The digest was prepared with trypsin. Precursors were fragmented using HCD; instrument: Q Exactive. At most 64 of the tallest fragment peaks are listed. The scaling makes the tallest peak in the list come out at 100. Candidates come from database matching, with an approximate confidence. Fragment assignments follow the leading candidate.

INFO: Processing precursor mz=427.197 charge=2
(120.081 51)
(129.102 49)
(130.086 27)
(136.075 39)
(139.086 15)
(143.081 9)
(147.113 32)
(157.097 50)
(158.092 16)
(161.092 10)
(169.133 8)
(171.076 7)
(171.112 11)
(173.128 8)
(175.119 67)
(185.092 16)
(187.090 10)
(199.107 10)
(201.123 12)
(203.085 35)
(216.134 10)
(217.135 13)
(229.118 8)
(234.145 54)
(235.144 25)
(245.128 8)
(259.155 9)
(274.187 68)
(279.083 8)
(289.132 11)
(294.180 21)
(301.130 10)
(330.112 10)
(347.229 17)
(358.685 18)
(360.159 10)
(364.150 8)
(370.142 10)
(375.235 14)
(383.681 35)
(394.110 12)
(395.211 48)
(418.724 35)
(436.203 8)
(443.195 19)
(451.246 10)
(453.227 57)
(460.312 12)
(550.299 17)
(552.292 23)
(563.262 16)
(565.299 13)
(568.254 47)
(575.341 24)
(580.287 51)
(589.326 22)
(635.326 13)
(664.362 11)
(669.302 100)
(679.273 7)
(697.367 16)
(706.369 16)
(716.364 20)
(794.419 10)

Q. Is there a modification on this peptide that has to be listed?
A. No reportable modification.

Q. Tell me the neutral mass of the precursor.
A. The neutral mass is 852.379 Da, from (m/z − 1.00728) × 2.

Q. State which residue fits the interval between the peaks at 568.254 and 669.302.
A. The residue mass of threonine (T) is 101.048, which matches the gap of 101.048.

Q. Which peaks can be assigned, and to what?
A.
175.119	y1
453.227	y3
568.254	y4
669.302	y5
383.681	y6²⁺
185.092	b2
679.273	b6
158.092	y1-NH3
289.132	y2-NH3
436.203	y3-NH3
157.097	a2
364.150	int TDF
120.081	F immonium

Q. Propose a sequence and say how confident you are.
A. SPTDFMR - 0.99

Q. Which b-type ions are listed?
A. b2 and b6.

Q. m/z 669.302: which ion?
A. Identity of m/z 669.302: y5 - the last 5 residues (TDFMR), charge 1+.